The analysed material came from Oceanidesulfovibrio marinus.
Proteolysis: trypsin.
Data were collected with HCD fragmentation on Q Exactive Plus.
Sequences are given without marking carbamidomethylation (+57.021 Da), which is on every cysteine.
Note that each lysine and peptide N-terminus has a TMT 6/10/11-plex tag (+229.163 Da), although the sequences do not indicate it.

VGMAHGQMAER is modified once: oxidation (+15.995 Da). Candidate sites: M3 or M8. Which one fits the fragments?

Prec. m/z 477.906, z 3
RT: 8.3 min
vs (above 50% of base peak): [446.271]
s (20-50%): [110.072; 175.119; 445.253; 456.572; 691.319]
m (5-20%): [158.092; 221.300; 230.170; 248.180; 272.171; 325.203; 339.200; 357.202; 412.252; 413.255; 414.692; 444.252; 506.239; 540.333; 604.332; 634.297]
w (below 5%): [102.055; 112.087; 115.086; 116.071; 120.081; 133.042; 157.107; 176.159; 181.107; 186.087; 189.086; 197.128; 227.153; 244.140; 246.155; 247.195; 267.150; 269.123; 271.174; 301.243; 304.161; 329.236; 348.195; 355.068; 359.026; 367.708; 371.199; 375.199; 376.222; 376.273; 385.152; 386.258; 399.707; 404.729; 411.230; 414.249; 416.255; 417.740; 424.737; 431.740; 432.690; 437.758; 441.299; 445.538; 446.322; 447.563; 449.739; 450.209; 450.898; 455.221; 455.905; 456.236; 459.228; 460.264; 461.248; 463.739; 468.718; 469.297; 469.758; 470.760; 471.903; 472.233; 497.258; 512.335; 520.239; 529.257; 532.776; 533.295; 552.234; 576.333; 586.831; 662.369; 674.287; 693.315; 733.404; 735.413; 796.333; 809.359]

The peptide is VGM(+15.99)AHGQMAER; the site is M3. y7++ at 414.692, y4 at 506.239 and y6 at 691.319 can be matched with the modification on M3, but not with it on M8.

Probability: 99%
What each peak is:
m/z 102.055: immonium E
m/z 110.072: immonium H
m/z 112.087: immonium R-NH3
m/z 157.107: y1-H2O
m/z 158.092: y1-NH3
m/z 175.119: y1
m/z 230.170: whole tag
m/z 301.243: a1
m/z 304.161: y2
m/z 329.236: b1
m/z 371.199: b5++
m/z 375.199: y3
m/z 386.258: b2
m/z 399.707: b6++
m/z 414.692: y7++
m/z 450.209: y8++
m/z 455.221: b7-NH3++
m/z 456.572: parent-CH4SO+++
m/z 463.739: b7++
m/z 469.297: b3-CH4SO
m/z 471.903: parent-H2O+++
m/z 472.233: parent-NH3+++
m/z 506.239: y4
m/z 520.239: y10-CH4SO++
m/z 529.257: b8++
m/z 533.295: b3
m/z 540.333: b4-CH4SO
m/z 552.234: y10++
m/z 576.333: a4
m/z 604.332: b4
m/z 634.297: y5
m/z 674.287: y6-NH3
m/z 691.319: y6